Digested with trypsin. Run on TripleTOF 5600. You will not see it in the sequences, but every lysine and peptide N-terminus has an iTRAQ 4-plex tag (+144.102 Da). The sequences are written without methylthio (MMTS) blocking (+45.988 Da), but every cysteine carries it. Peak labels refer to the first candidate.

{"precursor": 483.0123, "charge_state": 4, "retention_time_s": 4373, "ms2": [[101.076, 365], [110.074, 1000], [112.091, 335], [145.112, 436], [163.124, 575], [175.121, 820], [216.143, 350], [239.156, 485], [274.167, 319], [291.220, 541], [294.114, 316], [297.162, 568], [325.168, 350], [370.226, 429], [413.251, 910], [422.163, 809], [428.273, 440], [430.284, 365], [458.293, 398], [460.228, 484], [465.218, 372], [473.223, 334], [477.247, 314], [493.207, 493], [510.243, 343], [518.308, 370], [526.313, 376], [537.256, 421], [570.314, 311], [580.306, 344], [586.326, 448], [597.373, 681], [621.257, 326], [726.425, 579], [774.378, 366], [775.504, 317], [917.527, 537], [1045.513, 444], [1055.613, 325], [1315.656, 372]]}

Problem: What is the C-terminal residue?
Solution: R, arginine.

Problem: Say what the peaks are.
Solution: 175.121 (y1), 422.163 (b3), 597.373 (y5-NH3), 726.425 (y6-NH3), 493.207 (b4), 537.256 (b9++), 1315.656 (b11), 430.284 (y3), 473.223 (b8++), 621.257 (b5), 1055.613 (y9)

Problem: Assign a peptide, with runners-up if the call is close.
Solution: CAGAQRPAQLEAIVRR
Confidence: 99%

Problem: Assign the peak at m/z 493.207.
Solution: Ion b4 is the peak at m/z 493.207: the first 4 residues (CAGA), charge 1+.

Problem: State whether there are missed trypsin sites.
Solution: Yes, 1: after R15.